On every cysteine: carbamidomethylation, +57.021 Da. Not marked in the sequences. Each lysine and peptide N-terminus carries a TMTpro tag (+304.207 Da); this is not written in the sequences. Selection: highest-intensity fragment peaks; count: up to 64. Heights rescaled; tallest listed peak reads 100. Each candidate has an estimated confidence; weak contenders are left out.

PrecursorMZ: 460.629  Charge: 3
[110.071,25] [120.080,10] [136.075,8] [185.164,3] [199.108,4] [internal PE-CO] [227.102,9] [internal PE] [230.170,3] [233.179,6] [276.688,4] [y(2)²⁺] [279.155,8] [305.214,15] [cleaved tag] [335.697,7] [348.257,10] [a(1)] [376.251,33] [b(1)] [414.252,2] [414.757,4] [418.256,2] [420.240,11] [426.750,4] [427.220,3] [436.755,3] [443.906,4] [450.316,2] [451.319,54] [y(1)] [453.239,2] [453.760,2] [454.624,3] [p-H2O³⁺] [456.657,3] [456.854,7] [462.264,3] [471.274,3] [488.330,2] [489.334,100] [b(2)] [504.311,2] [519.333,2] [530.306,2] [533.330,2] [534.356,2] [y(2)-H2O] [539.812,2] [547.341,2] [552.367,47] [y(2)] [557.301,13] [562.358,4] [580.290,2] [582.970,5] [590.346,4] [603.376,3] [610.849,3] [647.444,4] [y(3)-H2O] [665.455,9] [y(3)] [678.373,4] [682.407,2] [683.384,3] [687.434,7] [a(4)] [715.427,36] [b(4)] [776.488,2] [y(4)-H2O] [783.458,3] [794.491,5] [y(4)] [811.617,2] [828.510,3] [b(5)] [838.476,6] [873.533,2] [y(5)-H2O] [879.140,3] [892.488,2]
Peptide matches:
1. AIPELTK (prob. 75%)
2. ALPELTK (prob. 20%)
Neutral mass: 1378.865 Da

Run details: Sample species: Homo sapiens. Post-mortem spinal cord tissue from C9orf72 ALS patients treated with the antisense oligonucleotide BIIB078, untreated C9orf72 ALS cases and controls was profiled by global proteomics to assess target engagement and proteome changes. Samples were TMT-multiplexed in two batches, each fractionated offline by high-pH reversed-phase chromatography. Conditions of this sample: run type: fraction series; material: spinal cord tissue; extract: high-pH reversed-phase peptide fraction; fraction: 06. Proteins were cut into peptides with trypsin. Peptides were fragmented with HCD and the spectra were recorded on Orbitrap Astral.